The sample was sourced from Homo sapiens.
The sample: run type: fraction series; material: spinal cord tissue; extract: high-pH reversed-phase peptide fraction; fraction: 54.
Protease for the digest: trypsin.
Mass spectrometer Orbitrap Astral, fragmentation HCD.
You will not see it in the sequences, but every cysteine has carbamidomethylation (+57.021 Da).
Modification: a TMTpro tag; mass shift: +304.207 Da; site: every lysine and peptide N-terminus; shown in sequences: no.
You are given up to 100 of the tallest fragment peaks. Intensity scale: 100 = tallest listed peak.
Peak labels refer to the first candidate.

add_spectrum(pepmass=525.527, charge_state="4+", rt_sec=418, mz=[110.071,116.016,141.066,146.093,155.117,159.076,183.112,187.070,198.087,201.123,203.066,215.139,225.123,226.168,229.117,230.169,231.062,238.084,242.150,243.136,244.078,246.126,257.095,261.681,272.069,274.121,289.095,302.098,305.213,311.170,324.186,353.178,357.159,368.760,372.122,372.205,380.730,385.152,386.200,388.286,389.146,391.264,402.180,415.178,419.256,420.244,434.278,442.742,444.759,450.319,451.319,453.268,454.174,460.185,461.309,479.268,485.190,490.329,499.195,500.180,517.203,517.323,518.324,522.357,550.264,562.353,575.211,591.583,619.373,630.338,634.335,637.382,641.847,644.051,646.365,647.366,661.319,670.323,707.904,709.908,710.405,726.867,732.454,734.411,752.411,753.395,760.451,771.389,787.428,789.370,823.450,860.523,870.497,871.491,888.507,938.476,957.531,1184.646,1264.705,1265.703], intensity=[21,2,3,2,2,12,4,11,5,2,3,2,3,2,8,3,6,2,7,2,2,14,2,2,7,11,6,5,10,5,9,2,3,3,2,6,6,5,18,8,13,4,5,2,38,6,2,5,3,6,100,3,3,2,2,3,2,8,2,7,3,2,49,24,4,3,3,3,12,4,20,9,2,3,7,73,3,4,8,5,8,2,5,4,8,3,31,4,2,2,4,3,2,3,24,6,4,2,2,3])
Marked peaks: y1 +K = 451.319, y2 +A = 522.357, y2(2+) = 261.681, y3 +D = 637.382, y4 +D = 752.411, y5 +A = 823.450, y6 +D = 938.476, y9(2+) +QCL = 670.323, y10(2+) +L = 726.867, b1 +N = 419.256, b2 +V = 518.324, b3 +E = 647.366, b4 +L = 760.451, b5 +Q = 888.507, y9-H2O(2+) = 661.319, b3-NH3 = 630.338, b5-H2O = 870.497, a1 = 391.264, a2 = 490.329, a3 = 619.373, a4 = 732.454, internal-DA-CO = 159.076, internal-DA = 187.070, internal-VE-CO = 201.123, internal-DD-CO = 203.066, internal-VE = 229.117, internal-DD = 231.062, internal-LQ = 242.150, internal-CL-CO = 246.126, internal-CL = 274.121, internal-QC = 289.095, internal-DAD = 302.098, internal-CLD = 389.146, internal-LQC = 402.180, internal-LDAD = 415.178, internal-CLDA = 460.185, internal-QCLD = 517.203, tag ion = 305.213
Possible sequences:
1. NVELQCLDADDAK, very high, 99%
Intensity explained: 66% | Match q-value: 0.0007 | Protein's organism: Homo sapiens